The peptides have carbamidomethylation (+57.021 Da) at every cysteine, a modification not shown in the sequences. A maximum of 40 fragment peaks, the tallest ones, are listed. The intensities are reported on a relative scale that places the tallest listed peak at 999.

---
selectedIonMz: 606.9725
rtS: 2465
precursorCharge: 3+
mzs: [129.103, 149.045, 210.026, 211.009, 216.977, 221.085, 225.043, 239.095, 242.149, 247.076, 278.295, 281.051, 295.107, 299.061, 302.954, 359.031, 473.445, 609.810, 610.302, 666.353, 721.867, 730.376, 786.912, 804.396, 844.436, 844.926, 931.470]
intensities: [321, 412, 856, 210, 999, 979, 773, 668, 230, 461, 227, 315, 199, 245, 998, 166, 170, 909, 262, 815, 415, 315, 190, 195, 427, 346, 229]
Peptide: MDLQIGTEKAEKNEGR
Estimated probability: 0.90
Lower-ranked matches: none
Calculated monoisotopic mass: 1817.8942 Da
Precursor mass error: +0.8 ppm
Share of listed intensity explained: 29%
Neutral mass: 1817.896 Da
Marked peaks: b2 = 247.076; y11++ = 609.810; y12++ = 666.353; y13-NH3++ = 721.867; y13++ = 730.376; y14++ = 786.912; y15++ = 844.436

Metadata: The sample derives from Homo sapiens. Recorded for this sample: strain: HEK293; material: cells; extract: FLAG immunoprecipitation. The proteins had been digested by trypsin. The mass spectrometer used was Q Exactive HF, with HCD as the fragmentation method.